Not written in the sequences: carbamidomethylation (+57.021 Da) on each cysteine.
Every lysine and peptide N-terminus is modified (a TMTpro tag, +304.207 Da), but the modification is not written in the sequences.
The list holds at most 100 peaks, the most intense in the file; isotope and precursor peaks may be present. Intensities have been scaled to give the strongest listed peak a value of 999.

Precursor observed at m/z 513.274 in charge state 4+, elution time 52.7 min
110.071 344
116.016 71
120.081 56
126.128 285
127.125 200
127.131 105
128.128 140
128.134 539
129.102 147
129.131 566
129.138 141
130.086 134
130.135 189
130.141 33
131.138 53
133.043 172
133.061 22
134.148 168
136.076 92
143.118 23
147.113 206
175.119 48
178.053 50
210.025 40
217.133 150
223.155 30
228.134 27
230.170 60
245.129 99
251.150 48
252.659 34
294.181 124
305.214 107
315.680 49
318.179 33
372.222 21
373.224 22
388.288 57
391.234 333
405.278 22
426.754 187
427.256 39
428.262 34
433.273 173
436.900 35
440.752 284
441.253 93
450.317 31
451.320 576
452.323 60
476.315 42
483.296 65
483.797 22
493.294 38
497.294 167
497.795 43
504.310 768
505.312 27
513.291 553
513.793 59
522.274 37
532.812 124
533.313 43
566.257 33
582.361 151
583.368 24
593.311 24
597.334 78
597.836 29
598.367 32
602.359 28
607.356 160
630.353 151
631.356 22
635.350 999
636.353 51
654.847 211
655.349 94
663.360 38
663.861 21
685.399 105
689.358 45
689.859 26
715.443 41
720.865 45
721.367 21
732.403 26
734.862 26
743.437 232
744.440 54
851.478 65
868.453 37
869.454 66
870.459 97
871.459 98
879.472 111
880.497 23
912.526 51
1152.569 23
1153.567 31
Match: STHLHLAEDCMK (99%)
Mods: only the fixed ones
Chemical formula: C75[13C]14H146N20[15N]4O26S2
Calculated monoisotopic mass: 2049.0633 Da
Matched intensity: 49%
Cleavages seen: 10 of 11
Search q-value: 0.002
Precursor neutral mass: 2049.067 Da
Termini: one end was not made by the enzyme
Order not fixed by the main ion series: S1-T2
Marked peaks: 110.071 imm(H), 126.128 tag reporter, 127.125 tag reporter, 127.131 tag reporter, 128.128 tag reporter, 128.134 tag reporter, 129.131 tag reporter, 129.138 tag reporter, 130.135 tag reporter, 130.141 tag reporter, 131.138 tag reporter, 133.043 imm(C(cam)), 134.148 tag reporter, 305.214 whole tag, 315.680 b3++, 372.222 b4++, 436.900 b9+++, 440.752 b5++, 441.253 b5++ isotope, 451.320 y1, 452.323 y1 isotope, 493.294 b2, 497.294 b6++, 497.795 b6++ isotope, 532.812 b7++, 533.313 b7++ isotope, 582.361 y2, 583.368 y2 isotope, 597.334 b8++, 597.836 b8++ isotope, 602.359 a3, 630.353 b3, 631.356 b3 isotope, 654.847 b9++, 655.349 b9++ isotope, 715.443 a4, 734.862 b10++, 743.437 b4, 744.440 b4 isotope, 880.497 b5, 1152.569 y7-H2O, 1153.567 y7-H2O isotope

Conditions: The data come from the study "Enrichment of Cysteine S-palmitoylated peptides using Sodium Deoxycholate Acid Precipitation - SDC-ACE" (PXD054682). Species in the dataset: Acyrthosiphon pisum and Mus musculus. The study introduces SDC-ACE, an enrichment method for S-palmitoylated peptides based on their co-precipitation with sodium deoxycholate under acidic conditions. It is applied to mouse brain, to six mouse tissues compared by TMTpro labelling, and to brains of diabetic db/db mice versus wild type. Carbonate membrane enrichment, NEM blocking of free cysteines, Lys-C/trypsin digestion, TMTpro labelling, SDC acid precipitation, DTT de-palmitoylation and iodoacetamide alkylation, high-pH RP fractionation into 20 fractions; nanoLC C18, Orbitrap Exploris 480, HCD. Experimental condition: material: tissue membrane protein fraction (pooled TMT mix of six tissues); tmt channels: kidney, heart, brain, liver, brown adipose tissue, white adipose tissue (2 replicates each), tissue mixture; extract: SDC-ACE enriched de-palmitoylated peptides; method: TMTpro labelling, high pH RP fractionation, Orbitrap Exploris 480, HCD; fraction: high pH fraction 04. Protein cleavage by trypsin. Method used for fragmentation: HCD.